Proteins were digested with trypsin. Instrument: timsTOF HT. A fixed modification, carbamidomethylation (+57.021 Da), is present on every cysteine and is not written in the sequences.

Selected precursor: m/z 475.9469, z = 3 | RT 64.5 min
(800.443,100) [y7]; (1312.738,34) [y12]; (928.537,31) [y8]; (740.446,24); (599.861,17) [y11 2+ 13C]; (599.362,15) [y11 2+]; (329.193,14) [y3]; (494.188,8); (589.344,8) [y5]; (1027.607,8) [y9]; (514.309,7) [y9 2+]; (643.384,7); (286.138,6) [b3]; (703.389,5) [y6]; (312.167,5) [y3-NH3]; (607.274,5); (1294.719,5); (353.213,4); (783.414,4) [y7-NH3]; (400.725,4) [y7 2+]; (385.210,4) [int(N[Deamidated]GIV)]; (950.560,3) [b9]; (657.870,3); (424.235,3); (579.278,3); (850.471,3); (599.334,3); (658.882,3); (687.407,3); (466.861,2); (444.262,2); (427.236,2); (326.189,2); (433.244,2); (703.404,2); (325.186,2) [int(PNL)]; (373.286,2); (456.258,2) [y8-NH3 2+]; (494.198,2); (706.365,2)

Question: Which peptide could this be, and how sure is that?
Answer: LN[Deamidated]GIVKPNLFPGR
ID confidence: 0.98
Lower-ranked matches: n/a